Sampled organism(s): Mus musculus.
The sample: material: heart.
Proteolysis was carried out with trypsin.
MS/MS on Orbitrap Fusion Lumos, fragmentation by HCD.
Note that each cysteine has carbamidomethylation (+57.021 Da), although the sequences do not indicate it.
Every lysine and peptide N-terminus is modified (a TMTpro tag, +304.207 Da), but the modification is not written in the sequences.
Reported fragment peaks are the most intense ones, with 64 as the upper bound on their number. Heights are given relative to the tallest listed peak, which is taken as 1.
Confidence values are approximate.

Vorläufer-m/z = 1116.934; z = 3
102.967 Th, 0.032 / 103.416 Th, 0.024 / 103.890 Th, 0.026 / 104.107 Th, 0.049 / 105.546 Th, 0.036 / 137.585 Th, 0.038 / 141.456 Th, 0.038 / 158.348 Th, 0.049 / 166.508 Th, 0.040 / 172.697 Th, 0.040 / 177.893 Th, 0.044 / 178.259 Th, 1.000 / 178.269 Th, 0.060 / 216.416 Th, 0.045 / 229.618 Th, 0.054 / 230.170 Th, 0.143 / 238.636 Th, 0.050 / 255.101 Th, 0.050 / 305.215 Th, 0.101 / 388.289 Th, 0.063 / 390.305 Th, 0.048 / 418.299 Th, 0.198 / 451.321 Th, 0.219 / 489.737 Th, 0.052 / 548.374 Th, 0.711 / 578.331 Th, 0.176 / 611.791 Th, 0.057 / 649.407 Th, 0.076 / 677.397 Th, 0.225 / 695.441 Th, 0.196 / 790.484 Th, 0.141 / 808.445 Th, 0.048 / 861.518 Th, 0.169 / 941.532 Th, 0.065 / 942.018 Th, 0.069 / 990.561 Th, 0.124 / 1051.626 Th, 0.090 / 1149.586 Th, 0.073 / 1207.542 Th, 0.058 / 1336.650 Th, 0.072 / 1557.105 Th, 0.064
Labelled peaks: {"451.32": "y1", "548.37": "y2", "695.44": "y3", "1051.63": "y6", "418.30": "b1", "578.33": "b2", "677.40": "b3", "790.48": "b4", "861.52": "b5", "990.56": "b6", "1336.65": "b9", "941.53": "b11^2", "1149.59": "b15^2", "942.02": "y11-NH3^2", "390.31": "a1", "649.41": "a3", "305.22": "whole tag"}
Best hit: LCVIAECGELKEGDDWGIFPK
Probability: 99%
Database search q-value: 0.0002 | Source protein: Peptidyl-prolyl cis-trans isomerase D (Ppid, Q9CR16) | Residues: 175-195 | Taxon: Mus musculus